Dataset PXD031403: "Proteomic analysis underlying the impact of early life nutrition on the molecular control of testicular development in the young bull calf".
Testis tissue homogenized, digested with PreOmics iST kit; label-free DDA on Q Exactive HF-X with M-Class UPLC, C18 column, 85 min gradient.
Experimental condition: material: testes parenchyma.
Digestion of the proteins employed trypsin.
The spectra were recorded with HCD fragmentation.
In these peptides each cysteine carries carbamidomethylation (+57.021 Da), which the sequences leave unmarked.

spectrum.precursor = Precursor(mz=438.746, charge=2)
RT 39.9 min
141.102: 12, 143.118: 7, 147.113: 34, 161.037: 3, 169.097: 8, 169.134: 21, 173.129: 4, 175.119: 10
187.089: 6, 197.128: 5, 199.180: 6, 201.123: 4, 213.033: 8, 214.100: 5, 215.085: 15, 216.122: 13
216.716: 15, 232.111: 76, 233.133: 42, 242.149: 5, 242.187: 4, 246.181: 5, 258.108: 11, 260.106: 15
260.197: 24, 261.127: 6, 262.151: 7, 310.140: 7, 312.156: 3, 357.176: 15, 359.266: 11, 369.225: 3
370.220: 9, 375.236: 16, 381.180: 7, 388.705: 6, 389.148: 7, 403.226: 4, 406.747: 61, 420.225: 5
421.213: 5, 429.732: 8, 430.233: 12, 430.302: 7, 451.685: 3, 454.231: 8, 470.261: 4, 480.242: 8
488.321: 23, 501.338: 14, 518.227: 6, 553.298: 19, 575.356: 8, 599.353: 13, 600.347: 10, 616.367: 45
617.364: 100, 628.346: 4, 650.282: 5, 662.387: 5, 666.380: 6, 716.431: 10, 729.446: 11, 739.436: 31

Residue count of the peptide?
Residues: 8.

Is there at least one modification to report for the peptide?
Yes; oxidation on M1.

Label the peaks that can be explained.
{"147.113": "y1", "260.197": "y2", "359.266": "y3", "430.302": "y4", "501.338": "y5", "616.367": "y6", "729.446": "y7", "261.127": "b2", "518.227": "b5", "242.187": "y2-H2O", "197.128": "b2-CH4SO", "312.156": "b3-CH4SO", "454.231": "b5-CH4SO", "553.298": "b6-CH4SO", "666.380": "b7-CH4SO", "233.133": "a2", "406.747": "precursor-CH4SO++", "430.233": "precursor-NH3++", "242.149": "internal AAV", "258.108": "internal DAA", "357.176": "internal DAAV"}

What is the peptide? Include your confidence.
M[+15.9949]LDAAVIK, probability 99%